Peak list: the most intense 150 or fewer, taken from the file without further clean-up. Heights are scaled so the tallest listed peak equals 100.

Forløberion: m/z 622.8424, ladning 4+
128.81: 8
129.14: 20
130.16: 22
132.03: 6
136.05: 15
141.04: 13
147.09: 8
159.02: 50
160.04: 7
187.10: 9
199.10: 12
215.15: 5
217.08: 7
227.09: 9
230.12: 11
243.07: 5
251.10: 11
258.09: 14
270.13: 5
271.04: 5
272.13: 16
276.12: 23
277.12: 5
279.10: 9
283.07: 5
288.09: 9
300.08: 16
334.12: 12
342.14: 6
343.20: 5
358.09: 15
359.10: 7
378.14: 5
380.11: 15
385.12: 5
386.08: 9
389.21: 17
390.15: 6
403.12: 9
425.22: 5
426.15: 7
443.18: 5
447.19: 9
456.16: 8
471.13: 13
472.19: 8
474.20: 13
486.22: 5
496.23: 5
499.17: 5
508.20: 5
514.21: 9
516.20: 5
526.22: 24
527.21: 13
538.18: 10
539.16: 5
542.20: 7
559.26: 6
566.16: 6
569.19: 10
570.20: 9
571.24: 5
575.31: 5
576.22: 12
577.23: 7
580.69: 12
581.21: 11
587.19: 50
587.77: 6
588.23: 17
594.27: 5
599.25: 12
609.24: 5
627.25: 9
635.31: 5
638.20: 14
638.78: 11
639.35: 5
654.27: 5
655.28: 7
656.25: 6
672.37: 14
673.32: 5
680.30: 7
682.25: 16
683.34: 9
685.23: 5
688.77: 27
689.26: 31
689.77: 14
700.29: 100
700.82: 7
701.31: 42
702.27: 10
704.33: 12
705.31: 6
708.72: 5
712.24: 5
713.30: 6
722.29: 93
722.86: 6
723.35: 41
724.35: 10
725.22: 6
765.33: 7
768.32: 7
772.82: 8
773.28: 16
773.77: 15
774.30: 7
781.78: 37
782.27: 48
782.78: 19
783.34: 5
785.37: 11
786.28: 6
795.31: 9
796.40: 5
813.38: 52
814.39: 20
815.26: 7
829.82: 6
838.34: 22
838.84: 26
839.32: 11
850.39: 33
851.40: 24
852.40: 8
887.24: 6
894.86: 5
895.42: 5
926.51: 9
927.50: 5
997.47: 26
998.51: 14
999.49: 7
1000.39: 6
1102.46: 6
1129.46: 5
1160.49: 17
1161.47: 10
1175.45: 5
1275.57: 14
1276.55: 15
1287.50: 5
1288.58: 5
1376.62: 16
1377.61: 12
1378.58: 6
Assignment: TKEDLLILWTDYFKPVHLEK (99%)
Modifications: none
Monoisotopic mass: 2487.3413 Da
Error: -0.3 ppm
From protein: Putative nickel-containing superoxide dismutase (NISOD) (Tery_0891, Q117N2)
Position in protein: 85-104
Taxon: Trichodesmium erythraeum
Residues the ladder does not order: T1-K2, E3-D4, P15-V16
Ions assigned:
| m/z | ion |
|---|---|
| 147.09 | y1 |
| 276.12 | y2 |
| 389.21 | y3 |
| 526.22 | y4 |
| 722.29 | y6 |
| 850.39 | y7 |
| 997.47 | y8 |
| 1160.49 | y9 |
| 580.69 | y9^2+ |
| 1275.57 | y10 |
| 638.20 | y10^2+ |
| 1376.62 | y11 |
| 689.26 | y11^2+ |
| 782.27 | y12^2+ |
| 838.84 | y13^2+ |
| 894.86 | y14^2+ |
| 230.12 | b2 |
| 474.20 | b4 |
| 587.19 | b5 |
| 700.29 | b6 |
| 813.38 | b7 |
| 926.51 | b8 |
| 258.09 | y2-18 |
| 508.20 | y4-18 |
| 704.33 | y6-18 |
| 456.16 | b4-18 |
| 569.19 | b5-18 |
| 682.25 | b6-18 |
| 785.37 | a7 |
| 136.05 | immonium Y |
| 159.02 | immonium W |
| 390.15 | y3 13C |
| 683.34 | b6-18 13C |
| 814.39 | b7 13C |
| 927.50 | b8 13C |
| 998.51 | y8 13C |
| 1161.47 | y9 13C |
| 1377.61 | y11 13C |

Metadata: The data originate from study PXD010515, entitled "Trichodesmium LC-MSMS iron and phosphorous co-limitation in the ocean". The biological source of the sample is Trichodesmium erythraeum IMS101. The sample: strain: IMS101. The proteins were cleaved with trypsin. Acquired on Orbitrap Fusion. Fragment tolerance: 0.5 m/z.